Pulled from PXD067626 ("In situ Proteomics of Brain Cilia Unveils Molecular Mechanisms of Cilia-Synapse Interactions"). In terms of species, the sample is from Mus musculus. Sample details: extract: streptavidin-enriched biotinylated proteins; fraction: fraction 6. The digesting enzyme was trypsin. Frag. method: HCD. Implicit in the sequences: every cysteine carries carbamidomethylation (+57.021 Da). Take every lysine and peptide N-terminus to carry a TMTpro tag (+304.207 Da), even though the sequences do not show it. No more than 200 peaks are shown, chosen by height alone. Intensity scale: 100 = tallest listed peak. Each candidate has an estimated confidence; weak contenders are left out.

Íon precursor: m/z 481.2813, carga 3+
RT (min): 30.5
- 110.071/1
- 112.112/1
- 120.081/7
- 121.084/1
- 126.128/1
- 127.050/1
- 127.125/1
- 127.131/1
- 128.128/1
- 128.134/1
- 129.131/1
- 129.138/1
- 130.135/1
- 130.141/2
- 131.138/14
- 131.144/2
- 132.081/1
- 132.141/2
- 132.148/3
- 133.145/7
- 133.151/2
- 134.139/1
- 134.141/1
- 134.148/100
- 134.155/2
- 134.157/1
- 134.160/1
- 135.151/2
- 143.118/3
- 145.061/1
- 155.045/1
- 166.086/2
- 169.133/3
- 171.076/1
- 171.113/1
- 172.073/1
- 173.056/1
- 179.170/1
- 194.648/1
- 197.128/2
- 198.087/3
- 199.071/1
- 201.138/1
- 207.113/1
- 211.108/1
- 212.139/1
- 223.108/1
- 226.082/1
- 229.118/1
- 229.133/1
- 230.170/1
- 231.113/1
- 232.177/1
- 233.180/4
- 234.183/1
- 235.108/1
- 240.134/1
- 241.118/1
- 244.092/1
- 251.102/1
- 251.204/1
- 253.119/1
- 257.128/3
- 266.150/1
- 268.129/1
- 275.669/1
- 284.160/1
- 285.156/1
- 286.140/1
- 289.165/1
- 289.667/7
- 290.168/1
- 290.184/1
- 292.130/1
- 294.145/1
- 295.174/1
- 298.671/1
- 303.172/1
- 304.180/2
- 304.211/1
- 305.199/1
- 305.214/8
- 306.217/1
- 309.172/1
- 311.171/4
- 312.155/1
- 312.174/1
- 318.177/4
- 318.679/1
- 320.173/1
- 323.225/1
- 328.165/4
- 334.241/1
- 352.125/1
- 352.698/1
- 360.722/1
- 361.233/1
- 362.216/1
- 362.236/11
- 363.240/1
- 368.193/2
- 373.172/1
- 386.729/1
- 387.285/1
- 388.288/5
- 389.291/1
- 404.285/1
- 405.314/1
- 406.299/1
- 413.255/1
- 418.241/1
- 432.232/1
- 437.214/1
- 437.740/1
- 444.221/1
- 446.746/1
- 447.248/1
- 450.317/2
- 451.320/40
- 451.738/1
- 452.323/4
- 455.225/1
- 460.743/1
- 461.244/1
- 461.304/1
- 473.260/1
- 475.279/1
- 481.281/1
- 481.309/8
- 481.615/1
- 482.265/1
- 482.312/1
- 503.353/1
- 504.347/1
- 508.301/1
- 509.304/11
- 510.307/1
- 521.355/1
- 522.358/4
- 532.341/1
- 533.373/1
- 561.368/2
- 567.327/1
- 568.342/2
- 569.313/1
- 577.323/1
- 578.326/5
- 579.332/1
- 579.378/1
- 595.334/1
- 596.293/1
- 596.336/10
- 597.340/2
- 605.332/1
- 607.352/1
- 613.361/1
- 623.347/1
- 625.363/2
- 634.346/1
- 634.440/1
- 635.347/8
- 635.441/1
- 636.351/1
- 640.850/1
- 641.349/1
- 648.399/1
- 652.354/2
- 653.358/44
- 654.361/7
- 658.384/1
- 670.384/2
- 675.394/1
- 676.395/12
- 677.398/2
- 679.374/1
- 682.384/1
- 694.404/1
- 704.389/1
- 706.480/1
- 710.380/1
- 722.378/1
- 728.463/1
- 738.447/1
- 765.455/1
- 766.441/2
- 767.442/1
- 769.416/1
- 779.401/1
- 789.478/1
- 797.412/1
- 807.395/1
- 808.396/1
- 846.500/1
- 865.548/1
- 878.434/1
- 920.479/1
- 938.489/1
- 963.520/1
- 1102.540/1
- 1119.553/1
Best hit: GFSGLD(-18.01)GAK (highly likely)
Modified residues: dehydration on D6; Formula: C53[13C]14H106N12[15N]4O18; Calculated monoisotopic mass: 1440.8222 Da; Precursor mass error: -0.1 ppm; Share of listed intensity explained: 75%; Bond coverage: 8 of 8; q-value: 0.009; Order not fixed by the main ion series: none
Matched peaks:
120.081: immonium F
121.084: immonium F+i
126.128: reporter ion
127.050: int D(-18.01)G-28
127.125: reporter ion
127.131: reporter ion
128.128: reporter ion
128.134: reporter ion
129.131: reporter ion
129.138: reporter ion
130.135: reporter ion
130.141: reporter ion
131.138: reporter ion
131.144: reporter ion
132.141: reporter ion
132.148: reporter ion
133.145: reporter ion
133.151: reporter ion
134.139: reporter ion
134.141: reporter ion
134.148: reporter ion
134.155: reporter ion
134.157: reporter ion
134.160: reporter ion
135.151: reporter ion
143.118: int GL-28
145.061: int SG
155.045: int D(-18.01)G
171.113: int GL
207.113: int FS-28
211.108: int LD(-18.01)
226.082: int D(-18.01)GA
235.108: int FS
268.129: int GLD(-18.01)
292.130: int FSG
305.214: whole tag
306.217: whole tag+i
334.241: a1
362.236: b1
363.240: b1+i
386.729: y5-17^2
451.320: y1
452.323: y1+i
475.279: precursor-18^3
481.281: precursor^3
481.615: precursor^3+i
504.347: y2-18
509.304: b2
510.307: b2+i
522.358: y2
561.368: y3-18
568.342: a3
578.326: b3-18
579.332: b3-18+i
579.378: y3
596.336: b3
597.340: b3+i
625.363: a4
635.347: b4-18
636.351: b4-18+i
653.358: b4
654.361: b4+i
658.384: y4-18
676.395: y4
677.398: y4+i
738.447: a5
766.441: b5
767.442: b5+i
789.478: y5
846.500: y6
920.479: b7